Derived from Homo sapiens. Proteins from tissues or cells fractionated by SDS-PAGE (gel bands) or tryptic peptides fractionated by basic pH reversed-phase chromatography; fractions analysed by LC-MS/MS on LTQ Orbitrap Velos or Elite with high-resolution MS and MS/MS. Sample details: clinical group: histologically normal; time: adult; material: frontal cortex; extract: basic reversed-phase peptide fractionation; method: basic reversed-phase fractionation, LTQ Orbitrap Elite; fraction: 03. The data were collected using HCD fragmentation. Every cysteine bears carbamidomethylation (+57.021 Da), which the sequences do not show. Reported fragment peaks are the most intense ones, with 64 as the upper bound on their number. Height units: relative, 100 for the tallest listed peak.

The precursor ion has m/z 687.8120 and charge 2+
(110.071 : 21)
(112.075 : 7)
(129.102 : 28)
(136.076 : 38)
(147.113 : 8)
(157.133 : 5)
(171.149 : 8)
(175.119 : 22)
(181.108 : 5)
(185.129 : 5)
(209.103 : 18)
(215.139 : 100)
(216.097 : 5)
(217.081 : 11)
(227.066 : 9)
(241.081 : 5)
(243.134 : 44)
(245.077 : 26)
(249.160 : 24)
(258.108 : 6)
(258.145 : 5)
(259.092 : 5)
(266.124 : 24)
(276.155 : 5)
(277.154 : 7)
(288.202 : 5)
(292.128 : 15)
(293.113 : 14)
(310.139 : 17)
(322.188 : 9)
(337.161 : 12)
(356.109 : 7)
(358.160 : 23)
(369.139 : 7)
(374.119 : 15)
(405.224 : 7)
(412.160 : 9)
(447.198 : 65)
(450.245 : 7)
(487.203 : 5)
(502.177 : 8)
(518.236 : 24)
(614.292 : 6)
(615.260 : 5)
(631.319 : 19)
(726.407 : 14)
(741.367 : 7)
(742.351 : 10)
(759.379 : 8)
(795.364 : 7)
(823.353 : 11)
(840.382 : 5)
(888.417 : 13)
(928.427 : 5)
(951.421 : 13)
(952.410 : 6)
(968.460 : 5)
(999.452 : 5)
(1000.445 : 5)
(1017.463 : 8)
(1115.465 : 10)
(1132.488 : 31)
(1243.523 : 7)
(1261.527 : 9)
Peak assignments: y2 +QY = 310.139 | y3 +H = 447.198 | y4 +A = 518.236 | y5 +L = 631.319 | y6 +Q = 759.379 | y7 +E = 888.417 | y8 +E = 1017.463 | y9 +D = 1132.488 | y10 +E = 1261.527 | b2 +LE = 243.134 | b3 +D = 358.160 | b4 +E = 487.203 | b8 = 928.427 | y2-H2O = 292.128 | y2-NH3 = 293.113 | y5-NH3 = 614.292 | y6-NH3 = 742.351 | y8-H2O = 999.452 | y9-NH3 = 1115.465 | y10-H2O = 1243.523 | a2 = 215.139 | int(LA-CO) = 157.133 | int(AH-CO) = 181.108 | int(LA) = 185.129 | int(AH) = 209.103 | int(ED-CO) = 217.081 | int(ED-H2O) = 227.066 | int(EE-H2O) = 241.081 | int(ED) = 245.077 | int(EQ) = 258.108 | int(EE) = 259.092 | int(HQ) = 266.124 | int(LAH) = 322.188 | int(AHQ) = 337.161 | int(EDE-H2O) = 356.109 | int(EDE) = 374.119 | int(QLAH) = 450.245 | int(DEEQ) = 502.177 | imm. H = 110.071 | imm. Y = 136.076
Matches:
#1 LEDEEQLAHQY: very high, 99%
Modifications: none
Elemental formula: C59H87N15O23
Explained intensity: 75%
Bond coverage: 9 of 10
From protein: Synaptic vesicle glycoprotein 2B (SV2B, Q7L1I2)
Order not fixed by the main ion series: Q10-Y11